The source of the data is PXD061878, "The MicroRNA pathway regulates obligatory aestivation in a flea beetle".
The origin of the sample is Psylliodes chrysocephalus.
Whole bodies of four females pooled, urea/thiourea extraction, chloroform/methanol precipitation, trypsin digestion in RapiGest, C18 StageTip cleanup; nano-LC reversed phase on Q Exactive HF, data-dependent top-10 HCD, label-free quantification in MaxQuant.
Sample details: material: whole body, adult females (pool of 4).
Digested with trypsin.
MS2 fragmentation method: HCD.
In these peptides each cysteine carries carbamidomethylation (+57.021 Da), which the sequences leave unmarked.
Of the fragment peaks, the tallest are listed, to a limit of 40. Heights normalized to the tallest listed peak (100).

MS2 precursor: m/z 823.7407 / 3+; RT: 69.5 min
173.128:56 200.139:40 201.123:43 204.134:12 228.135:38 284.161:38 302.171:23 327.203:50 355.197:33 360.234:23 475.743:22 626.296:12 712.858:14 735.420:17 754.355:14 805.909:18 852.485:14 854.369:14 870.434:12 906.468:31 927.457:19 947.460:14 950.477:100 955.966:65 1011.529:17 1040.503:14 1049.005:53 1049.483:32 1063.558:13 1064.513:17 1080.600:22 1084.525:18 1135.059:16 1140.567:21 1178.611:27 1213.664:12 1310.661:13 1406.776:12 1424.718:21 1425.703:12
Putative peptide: SLTAWGNESVNGLEFEFLDGRK [98%]
Calculated monoisotopic mass: 2468.1972 Da
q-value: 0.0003
From protein: Uncharacterized protein (PSYICH_LOCUS2528, A0A9P0G8X2)
Location: 445-466
Neutral mass: 2468.200 Da
Identified fragments:
360.234	y3
735.420	y6
1011.529	y8
1140.567	y9
1310.661	y11
1424.718	y12
712.858	y12++
805.909	y14++
870.434	y15++
927.457	y16++
955.966	y17++
1049.005	y18++
1084.525	y19++
1135.059	y20++
201.123	b2
302.171	b3
947.460	y17-NH3++
1040.503	y18-NH3++
284.161	b3-H2O
355.197	b4-H2O
173.128	a2